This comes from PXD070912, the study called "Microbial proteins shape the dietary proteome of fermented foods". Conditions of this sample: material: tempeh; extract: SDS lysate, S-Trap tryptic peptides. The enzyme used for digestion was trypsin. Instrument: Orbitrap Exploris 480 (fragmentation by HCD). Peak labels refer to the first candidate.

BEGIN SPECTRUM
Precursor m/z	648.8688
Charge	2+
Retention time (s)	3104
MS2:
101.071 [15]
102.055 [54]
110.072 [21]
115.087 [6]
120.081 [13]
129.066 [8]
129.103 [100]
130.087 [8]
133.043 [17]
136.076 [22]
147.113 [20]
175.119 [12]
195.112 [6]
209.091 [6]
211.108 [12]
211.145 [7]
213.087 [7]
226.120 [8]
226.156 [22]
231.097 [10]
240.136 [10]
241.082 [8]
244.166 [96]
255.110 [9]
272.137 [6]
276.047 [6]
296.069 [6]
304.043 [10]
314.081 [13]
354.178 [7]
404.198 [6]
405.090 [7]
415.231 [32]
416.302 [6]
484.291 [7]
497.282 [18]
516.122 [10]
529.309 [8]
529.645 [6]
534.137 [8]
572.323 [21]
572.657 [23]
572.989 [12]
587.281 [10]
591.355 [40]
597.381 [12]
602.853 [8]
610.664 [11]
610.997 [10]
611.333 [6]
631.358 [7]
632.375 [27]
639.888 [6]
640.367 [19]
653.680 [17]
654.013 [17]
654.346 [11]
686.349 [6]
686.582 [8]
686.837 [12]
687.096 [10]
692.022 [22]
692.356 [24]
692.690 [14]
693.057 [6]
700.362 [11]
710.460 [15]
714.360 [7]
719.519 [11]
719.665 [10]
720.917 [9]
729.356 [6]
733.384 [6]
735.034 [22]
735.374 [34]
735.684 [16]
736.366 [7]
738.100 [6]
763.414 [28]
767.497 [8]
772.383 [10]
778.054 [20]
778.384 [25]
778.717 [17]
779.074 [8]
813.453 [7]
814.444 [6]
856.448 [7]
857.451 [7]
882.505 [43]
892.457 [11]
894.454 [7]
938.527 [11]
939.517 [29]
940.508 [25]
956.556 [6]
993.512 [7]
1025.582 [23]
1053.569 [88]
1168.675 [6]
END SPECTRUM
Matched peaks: 147.113 is y1 | 244.166 is y2 | 415.231 is y4 | 587.281 is y6 | 700.362 is y7 | 813.453 is y8 | 1025.582 is y10 | 591.355 is y11++ | 272.137 is b2 | 484.291 is b4 | 597.381 is b5 | 710.460 is b6 | 882.505 is b8 | 939.517 is b9 | 1053.569 is b10 | 129.103 is y1-H2O | 130.087 is y1-NH3 | 226.156 is y2-H2O | 255.110 is b2-NH3 | 354.178 is b3-NH3
Top candidate: DRVIILGDGNPK
Match probability: 99%
Molecular formula: C56H97N17O18
Calculated monoisotopic mass: 1295.7197 Da
Bond coverage: 9 of 11
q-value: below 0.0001